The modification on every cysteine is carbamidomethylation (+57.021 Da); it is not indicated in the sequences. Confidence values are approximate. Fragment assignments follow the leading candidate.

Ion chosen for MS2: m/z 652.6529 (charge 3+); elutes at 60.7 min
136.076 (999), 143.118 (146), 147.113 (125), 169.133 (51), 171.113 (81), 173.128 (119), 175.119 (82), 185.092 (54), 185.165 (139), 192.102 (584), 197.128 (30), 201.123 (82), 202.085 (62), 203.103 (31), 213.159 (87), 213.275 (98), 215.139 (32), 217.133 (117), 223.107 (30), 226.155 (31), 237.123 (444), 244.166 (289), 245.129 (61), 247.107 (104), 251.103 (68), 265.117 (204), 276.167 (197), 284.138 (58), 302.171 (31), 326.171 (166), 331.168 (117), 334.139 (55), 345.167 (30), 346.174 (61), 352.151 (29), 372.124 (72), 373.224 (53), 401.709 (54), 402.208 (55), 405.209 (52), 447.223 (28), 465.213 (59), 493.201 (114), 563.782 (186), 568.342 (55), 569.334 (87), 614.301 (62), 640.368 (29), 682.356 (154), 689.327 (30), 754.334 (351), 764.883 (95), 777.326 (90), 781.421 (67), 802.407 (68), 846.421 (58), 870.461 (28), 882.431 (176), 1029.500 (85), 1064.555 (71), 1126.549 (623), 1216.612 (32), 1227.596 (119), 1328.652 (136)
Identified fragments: y(1) (175.119); y(2) (276.167); y(3) (405.209); y(6) (754.334); y(7) (882.431); y(8) (1029.500); y(9) (1126.549); y(9)^2 (563.782); y(10) (1227.596); y(10)^2 (614.301); y(11) (1328.652); y(13)^2 (764.883); y(14)^2 (846.421); b(2) (265.117); b(2)-H2O (247.107); a(2) (237.123); int(SI-CO) (173.128); int(TT-H2O) (185.092); int(IT-H2O) (197.128); int(SI) (201.123); int(TT) (203.103); int(IT) (215.139); int(PF-CO) (217.133); int(YS-CO) (223.107); int(PF) (245.129); int(YS) (251.103); int(SIT) (302.171); int(TYS-H2O) (334.139); int(TPF) (346.174); int(TYS) (352.151); int(PFK) (373.224); int(TTPF) (447.223); imm Y (136.076)
Leading candidate: YTYSITTPFKGYEETR
Est. probability: 99%
Modified residues: none | Formula: C90H130N20O29 | Monoisotopic mass: 1954.9313 Da | Mass error: +2.9 ppm | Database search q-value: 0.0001 | Source protein: VWFD domain-containing protein (DPMN_105036, A0A9D4H8U5) | Location: 273-288 | Taxon: Dreissena polymorpha | Precursor neutral mass: 1954.937 Da

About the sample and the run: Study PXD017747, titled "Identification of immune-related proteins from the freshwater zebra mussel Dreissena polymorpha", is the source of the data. organism=Dreissena polymorpha. The proteins underwent trypsin digestion. Data acquired on Q Exactive HF.